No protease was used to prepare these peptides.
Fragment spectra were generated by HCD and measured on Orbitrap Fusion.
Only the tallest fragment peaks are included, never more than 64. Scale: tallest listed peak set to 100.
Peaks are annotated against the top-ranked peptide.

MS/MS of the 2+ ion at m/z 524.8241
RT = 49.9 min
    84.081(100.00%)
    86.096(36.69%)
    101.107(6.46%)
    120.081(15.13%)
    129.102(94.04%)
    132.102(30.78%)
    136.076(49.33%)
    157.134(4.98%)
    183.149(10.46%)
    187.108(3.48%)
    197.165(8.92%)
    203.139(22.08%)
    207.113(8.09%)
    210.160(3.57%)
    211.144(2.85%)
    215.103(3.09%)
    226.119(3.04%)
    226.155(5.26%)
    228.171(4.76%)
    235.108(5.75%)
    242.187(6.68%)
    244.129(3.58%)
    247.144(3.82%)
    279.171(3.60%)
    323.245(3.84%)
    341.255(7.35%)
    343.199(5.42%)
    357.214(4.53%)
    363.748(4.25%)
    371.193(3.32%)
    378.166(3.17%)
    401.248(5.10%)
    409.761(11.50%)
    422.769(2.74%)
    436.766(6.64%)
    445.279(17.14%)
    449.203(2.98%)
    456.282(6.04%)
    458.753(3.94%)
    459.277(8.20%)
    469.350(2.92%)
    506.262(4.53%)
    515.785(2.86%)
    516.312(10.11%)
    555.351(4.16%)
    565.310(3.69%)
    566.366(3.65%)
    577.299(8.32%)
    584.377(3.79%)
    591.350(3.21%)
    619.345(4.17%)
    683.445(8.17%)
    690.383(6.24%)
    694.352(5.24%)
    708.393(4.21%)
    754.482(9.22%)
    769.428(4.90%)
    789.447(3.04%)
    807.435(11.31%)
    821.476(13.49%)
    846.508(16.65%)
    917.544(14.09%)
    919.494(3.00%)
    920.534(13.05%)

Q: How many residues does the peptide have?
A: 9 amino acid residues.

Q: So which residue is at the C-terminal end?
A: Leucine or isoleucine (L/I)

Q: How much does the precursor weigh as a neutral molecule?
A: Applying (m/z − 1.00728) × 2 yields 1047.634 Da.

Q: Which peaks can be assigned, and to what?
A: immonium K-NH3 at 84.081; immonium L/I at 86.096; a1 at 101.107; y1 at 132.102; immonium Y at 136.076; y2 at 203.139; b2-H2O at 210.160; b2-NH3 at 211.144; b2 at 228.171; b3-H2O at 323.245; b3 at 341.255; KDV internal at 343.199; LKD internal at 357.214; DVY internal at 378.166; DVYA internal at 449.203; VLKD internal at 456.282; b8²⁺ at 459.277; b4 at 469.350; KDVY internal at 506.262; parent-NH3²⁺ at 516.312; b5-H2O at 566.366; b5 at 584.377; b6 at 683.445; y6-H2O at 690.383; y6 at 708.393; y7 at 821.476; b7 at 846.508; b8 at 917.544

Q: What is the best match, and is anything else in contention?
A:
1) KVLKDVYAL | very high

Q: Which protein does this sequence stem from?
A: Ribosome production factor 2 homolog (RPF2, Q9H7B2), residues 47 to 55.

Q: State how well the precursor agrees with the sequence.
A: Against the calculated m/z of 524.8237, the error is +0.8 ppm.